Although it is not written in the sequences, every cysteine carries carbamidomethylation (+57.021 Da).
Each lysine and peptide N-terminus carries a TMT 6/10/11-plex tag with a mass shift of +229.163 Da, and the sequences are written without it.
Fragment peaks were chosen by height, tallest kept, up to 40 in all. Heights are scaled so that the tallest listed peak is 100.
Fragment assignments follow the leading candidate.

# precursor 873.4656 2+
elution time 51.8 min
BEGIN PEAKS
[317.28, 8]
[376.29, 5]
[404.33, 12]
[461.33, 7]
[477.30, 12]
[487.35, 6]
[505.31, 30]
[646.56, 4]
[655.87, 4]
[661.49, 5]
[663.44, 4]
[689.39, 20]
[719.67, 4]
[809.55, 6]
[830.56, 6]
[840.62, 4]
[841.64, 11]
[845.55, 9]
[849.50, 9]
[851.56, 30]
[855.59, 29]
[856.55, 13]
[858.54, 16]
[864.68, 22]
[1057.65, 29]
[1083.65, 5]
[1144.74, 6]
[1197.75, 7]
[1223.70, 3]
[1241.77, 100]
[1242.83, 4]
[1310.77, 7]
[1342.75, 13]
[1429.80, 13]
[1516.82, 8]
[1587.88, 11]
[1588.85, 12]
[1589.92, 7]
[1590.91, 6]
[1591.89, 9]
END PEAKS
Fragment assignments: [(663.44, "y6"), (1057.65, "y10"), (1144.74, "y11"), (1241.77, "y12"), (1342.75, "y13"), (1429.80, "y14"), (317.28, "b1"), (404.33, "b2"), (505.31, "b3"), (689.39, "b5"), (1083.65, "b9"), (1197.75, "b10"), (1310.77, "b11"), (1223.70, "y12-H2O"), (487.35, "b3-H2O"), (376.29, "a2"), (477.30, "a3"), (661.49, "a5"), (845.55, "a7"), (855.59, "b7-H2O or y8-H2O"), (864.68, "parent-H2O++"), (1242.83, "y12 13C")]
Call: SSTPSPSPLNLSSSR (99%)
Monoisotopic mass: 1744.9158 Da
Error: +0.5 ppm
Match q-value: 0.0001
Protein: Zinc finger E-box-binding homeobox 1 (ZEB1, P37275)
Residues: 700-714
Protein's organism: Homo sapiens
Precursor neutral mass: 1744.917 Da
Order not fixed by the main ion series: P6-L9, S12-R15

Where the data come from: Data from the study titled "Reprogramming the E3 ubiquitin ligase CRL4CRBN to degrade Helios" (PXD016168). Sample source (organism): Homo sapiens. Sample details: run type: fraction series; strain: Jurkat; material: cells; health: T-cell acute lymphoblastic leukemia cell line; time: 4 hours; tmt channels: vehicle (DMSO) x3, ALV1 1 µM, ALV2 1 µM; fraction: 17. Proteins were cut into peptides with trypsin. Instrument and fragmentation method: Orbitrap Fusion Lumos, CID. MS2 resolution: low (0.5 m/z tolerance).